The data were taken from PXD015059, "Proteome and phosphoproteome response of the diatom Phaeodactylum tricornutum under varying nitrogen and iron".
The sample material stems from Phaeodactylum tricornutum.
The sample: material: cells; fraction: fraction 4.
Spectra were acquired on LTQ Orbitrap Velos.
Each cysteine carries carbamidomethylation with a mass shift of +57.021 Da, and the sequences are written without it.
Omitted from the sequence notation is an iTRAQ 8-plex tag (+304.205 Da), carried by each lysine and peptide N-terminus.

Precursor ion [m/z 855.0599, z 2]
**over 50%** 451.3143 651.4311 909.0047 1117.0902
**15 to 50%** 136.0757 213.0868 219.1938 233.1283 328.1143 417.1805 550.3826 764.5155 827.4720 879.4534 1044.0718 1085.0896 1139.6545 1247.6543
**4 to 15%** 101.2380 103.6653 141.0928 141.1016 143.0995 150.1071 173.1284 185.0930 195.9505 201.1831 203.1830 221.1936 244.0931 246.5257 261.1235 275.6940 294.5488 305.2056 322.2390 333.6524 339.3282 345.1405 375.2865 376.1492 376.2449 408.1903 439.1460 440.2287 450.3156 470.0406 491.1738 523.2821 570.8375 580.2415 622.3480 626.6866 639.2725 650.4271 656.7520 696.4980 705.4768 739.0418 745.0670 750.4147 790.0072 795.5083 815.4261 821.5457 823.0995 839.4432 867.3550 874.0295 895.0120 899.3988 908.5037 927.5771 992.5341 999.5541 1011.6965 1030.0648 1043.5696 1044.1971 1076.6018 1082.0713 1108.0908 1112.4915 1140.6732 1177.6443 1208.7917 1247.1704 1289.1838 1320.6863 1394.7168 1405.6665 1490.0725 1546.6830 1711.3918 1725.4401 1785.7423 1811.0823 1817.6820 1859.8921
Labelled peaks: 305.21 (whole tag), 376.24 (b1), 451.31 (y1), 550.38 (y2), 651.43 (y3), 764.52 (y4)
Top hit: AHKITVK - 0.99
Modified residues: only the fixed ones; Calculated monoisotopic mass: 1708.1128 Da; Share of listed intensity explained: 21%; Bonds covered: 5 of 6; Neutral mass: 1708.105 Da; Order not fixed by the main ion series: H2-K3